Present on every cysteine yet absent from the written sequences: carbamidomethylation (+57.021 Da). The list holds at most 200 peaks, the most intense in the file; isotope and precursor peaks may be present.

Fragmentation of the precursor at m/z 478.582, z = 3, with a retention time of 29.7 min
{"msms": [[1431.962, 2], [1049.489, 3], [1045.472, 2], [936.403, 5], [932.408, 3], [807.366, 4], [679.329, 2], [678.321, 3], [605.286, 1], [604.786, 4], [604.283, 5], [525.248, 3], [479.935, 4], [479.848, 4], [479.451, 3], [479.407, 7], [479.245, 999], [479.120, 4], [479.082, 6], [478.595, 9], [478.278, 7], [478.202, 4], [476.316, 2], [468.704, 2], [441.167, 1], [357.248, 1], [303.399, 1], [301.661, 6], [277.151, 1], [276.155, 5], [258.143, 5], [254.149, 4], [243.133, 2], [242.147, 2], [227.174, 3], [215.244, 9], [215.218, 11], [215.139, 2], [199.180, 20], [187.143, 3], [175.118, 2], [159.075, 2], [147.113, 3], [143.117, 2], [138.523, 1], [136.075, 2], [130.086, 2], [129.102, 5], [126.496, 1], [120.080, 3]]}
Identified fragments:
y1: 147.113
y2: 276.155
y5: 678.321
y6: 807.366
y7: 936.403
y7++: 468.704
y8: 1049.489
y8++: 525.248
y10++: 604.283
b2: 227.174
y1-H2O: 129.102
y1-NH3: 130.086
y2-H2O: 258.143
a2: 199.180
internal GT: 159.075
internal TL-CO: 187.143
internal TL: 215.139
internal LE: 243.133
y10++ iso1: 604.786
y10++ iso2: 605.286
y5 iso1: 679.329
Peptide: LLGTLEEMRDEK [secure]
Elemental formula: C60H104N16O22S
Calculated mass: 1432.7232 Da
Intensity explained: 7%
Bond coverage: 7 of 11
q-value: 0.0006
Protein: Myosin-4 (Myh4, Q5SX39)
Organism: Mus musculus
Precursor neutral mass: 1432.724 Da
Peptide ends: one end was not made by the enzyme
Residues the ladder does not order: G3-T4, M8-D10

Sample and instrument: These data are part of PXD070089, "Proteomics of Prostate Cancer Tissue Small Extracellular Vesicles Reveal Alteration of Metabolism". Sample origin: Mus musculus. The sample: material: prostate tissue small extracellular vesicles; extract: ultracentrifugation with iodixanol density cushion. enzyme=trypsin. MS/MS on Q Exactive HF, fragmentation by HCD.